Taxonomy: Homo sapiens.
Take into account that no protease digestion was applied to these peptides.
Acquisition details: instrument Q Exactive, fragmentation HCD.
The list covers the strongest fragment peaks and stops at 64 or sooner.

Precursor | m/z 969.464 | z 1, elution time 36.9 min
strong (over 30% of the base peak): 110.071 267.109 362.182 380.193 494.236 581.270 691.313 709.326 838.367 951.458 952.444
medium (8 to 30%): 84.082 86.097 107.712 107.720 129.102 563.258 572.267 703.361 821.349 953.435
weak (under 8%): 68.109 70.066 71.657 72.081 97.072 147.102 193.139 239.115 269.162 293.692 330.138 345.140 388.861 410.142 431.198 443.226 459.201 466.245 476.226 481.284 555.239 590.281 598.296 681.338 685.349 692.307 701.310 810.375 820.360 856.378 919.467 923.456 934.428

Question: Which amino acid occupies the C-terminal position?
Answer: Residue: leucine or isoleucine (L/I).

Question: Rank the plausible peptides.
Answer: HEINSQEL (prob. 0.99)

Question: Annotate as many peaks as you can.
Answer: b7 (838.367); b2 (267.109); b3 (380.193); b4 (494.236); b6 (709.326); precursor-NH3 (952.444); precursor-H2O (951.458); H immonium (110.071); b5 (581.270); b6-H2O (691.313); y5-H2O (572.267); y6 (703.361); b5-H2O (563.258); b7-NH3 (821.349); L/I immonium (86.097); y5 (590.281); a2 (239.115); b7-H2O (820.360); y6-H2O (685.349); int(INSQ) (443.226); a7 (810.375); b6-NH3 (692.307); int(NSQ) (330.138); int(SQE) (345.140)

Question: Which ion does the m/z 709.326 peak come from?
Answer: m/z 709.326 = b6; the first 6 residues (HEINSQ), charge 1+.